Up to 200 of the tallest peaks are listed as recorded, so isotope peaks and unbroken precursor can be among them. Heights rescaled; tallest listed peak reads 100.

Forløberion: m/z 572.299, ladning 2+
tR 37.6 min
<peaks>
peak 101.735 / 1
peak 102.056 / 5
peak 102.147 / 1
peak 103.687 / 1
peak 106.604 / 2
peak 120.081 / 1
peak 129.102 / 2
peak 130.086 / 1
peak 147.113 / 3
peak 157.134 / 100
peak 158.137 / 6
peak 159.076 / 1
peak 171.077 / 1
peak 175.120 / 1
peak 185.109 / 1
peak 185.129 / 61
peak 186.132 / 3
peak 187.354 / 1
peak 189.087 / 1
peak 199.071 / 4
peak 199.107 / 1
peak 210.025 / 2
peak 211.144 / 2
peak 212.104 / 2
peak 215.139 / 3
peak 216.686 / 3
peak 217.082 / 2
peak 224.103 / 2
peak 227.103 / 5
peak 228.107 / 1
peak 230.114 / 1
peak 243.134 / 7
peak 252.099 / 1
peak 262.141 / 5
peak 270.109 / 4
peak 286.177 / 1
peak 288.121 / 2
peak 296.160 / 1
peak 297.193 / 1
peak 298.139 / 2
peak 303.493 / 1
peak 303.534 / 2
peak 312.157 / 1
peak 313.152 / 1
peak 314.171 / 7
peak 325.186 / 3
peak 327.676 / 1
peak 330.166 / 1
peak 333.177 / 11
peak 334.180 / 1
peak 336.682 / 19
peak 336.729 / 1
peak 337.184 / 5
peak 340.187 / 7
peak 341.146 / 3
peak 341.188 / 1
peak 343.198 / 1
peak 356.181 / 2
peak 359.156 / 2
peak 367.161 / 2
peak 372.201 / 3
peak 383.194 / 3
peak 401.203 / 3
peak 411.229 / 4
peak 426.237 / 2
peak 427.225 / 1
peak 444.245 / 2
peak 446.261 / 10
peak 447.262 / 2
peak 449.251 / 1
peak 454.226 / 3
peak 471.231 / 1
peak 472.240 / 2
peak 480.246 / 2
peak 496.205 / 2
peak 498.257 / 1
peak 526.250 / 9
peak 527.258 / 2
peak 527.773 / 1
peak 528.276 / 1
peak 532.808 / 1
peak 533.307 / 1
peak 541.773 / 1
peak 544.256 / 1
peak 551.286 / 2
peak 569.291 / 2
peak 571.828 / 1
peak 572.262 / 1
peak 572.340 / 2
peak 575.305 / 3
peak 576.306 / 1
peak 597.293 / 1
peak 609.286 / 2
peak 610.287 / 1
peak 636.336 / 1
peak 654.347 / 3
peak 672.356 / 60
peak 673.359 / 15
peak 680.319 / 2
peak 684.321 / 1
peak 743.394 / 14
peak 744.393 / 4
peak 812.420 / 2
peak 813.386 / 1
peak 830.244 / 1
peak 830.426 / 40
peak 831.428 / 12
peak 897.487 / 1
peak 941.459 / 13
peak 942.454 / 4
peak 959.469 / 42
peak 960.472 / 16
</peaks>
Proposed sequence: ALESAPELADK
Match confidence: almost certain
PTMs: none
Calculated monoisotopic mass: 1142.5819 Da
Share of listed intensity explained: 89%
Bonds covered: 9 of 10
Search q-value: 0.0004
Neutral mass: 1142.583 Da
Annotated peaks: 157.134: a(2)+, 185.129: b(2)+, 672.356: y(6)+, 959.469: y(9)+, 830.426: y(8)+, 336.682: y(6)++, 960.472: y(9)+ isotope, 673.359: y(6)+ isotope, 743.394: y(7)+, 941.459: y(9)-H2O+, 831.428: y(8)+ isotope, 333.177: y(3)+, 446.261: y(4)+, 526.250: PELAD internal, 314.171: b(3)+, 243.134: LE internal, 340.187: PEL internal, 158.137: a(2)+ isotope, 227.103: PE internal, 102.056: imm. E, 262.141: y(2)+, 337.184: y(6)++ isotope, 199.071: ES-H2O internal, 942.454: y(9)-H2O+ isotope, 270.109: ESA-H2O internal, 744.393: y(7)+ isotope, 186.132: b(2)+ isotope, 215.139: LE-CO internal, 454.226: b(5)-H2O+, 147.113: y(1)+, 575.305: y(5)+, 383.194: b(4)-H2O+, 401.203: b(4)+, 654.347: y(6)-H2O+, 372.201: y(7)++, 680.319: b(7)-H2O+, 217.082: ES internal, 129.102: y(1)-H2O+, 288.121: ESA internal, 472.240: b(5)+, 444.245: a(5)+, 527.258: PELAD internal isotope, 551.286: b(6)-H2O+, 812.420: y(8)-H2O+, 569.291: b(6)+, 447.262: y(4)+ isotope, 298.139: APE internal, 330.166: LES internal, 189.087: ES-CO internal, 527.773: y(10)-H2O++, 576.306: y(5)+ isotope, 334.180: y(3)+ isotope, 312.157: LES-H2O internal, 130.086: y(1)-NH3+, 471.231: y(9)-H2O++, 327.676: y(6)-H2O++, 199.107: PE-CO internal, 341.188: PEL internal isotope, 528.276: y(10)-H2O++ isotope, 286.177: a(3)+, 159.076: SA internal, 296.160: b(3)-H2O+, 228.107: PE internal isotope

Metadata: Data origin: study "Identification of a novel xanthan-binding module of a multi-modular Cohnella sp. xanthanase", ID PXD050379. Sample source (organism): Cohnella sp. Sample conditions: strain: 56 VKM B-36720; genome: JAZDQE000000000; material: culture supernatant (secretome); extract: in-gel tryptic digest. Digestion: trypsin. Acquired on Q Exactive HF with HCD.